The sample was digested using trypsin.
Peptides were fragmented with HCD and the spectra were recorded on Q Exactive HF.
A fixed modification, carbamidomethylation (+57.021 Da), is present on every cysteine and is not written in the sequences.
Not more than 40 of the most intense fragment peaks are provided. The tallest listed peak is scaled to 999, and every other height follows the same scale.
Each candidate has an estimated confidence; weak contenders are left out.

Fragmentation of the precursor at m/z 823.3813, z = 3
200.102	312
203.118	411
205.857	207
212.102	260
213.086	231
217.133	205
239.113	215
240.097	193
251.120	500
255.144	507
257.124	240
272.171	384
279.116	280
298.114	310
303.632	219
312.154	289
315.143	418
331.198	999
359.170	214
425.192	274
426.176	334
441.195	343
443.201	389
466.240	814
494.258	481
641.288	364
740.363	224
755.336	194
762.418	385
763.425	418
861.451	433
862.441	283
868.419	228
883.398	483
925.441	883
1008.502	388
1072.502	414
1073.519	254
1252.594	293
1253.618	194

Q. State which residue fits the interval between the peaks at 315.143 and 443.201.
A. The distance between the peaks is 128.058, which fits the residue mass of glutamine (Q), 128.059.

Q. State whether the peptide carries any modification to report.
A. Yes, it has oxidation on M17.

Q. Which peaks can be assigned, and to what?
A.
mz,ion
200.102,AQ internal
213.086,PD internal
257.124,QQ internal
298.114,b2-NH3
312.154,PDV internal
315.143,b2
331.198,y3
425.192,b3-H2O
426.176,b3-NH3
441.195,PDVE internal
443.201,b3
494.258,y4
641.288,y5
740.363,y6
868.419,y8
883.398,b7
925.441,y9
1008.502,y10-CH4SO
1072.502,y10

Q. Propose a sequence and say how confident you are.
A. QWQPDVEWAQQFGGAVM[Oxidation]YPSK, probability 99%